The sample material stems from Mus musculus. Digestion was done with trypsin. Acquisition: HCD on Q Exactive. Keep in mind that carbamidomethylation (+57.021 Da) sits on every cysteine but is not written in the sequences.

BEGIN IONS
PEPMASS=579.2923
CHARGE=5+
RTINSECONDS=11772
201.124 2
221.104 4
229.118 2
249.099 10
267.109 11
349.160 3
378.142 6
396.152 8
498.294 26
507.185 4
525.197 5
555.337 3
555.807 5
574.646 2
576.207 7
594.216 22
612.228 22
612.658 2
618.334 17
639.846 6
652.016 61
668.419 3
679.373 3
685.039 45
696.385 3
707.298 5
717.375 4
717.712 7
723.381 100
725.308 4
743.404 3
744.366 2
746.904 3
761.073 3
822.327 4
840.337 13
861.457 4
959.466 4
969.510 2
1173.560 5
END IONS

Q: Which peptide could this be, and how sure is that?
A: EHEESLDVTNPRDFIDYFLIQRR
Match probability: 0.99

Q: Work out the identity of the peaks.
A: 723.381 (y17+++) | 652.016 (y15+++) | 685.039 (y16+++) | 498.294 (y7++) | 612.228 (b5) | 594.216 (b5-H2O) | 618.334 (y14+++) | 840.337 (b7) | 267.109 (b2) | 249.099 (b2-H2O) | 396.152 (b3) | 378.142 (b3-H2O) | 525.197 (b4) | 555.807 (y8++) | 707.298 (b6-H2O) | 822.327 (b7-H2O) | 507.185 (b4-H2O) | 861.457 (y13-NH3++) | 725.308 (b6) | 555.337 (y4-NH3) | 761.073 (y18+++) | 743.404 (y11++) | 668.419 (y5-NH3) | 201.124 (SL internal) | 744.366 (PRDFID internal) | 229.118 (LD internal)

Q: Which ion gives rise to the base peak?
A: The m/z 723.381 peak is y17+++, meaning the last 17 residues (DVTNPRDFIDYFLIQRR), charge 3+.

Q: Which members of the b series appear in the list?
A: b2, b3, b4, b5, b6 and b7.

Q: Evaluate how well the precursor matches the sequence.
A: Taking 579.2913 as the calculated m/z, the error equals +1.7 ppm.

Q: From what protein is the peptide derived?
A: Cytochrome P450 2C40 (Cyp2c40, P56657), residues 250 to 272 (not unique: other genes encoding it, 1).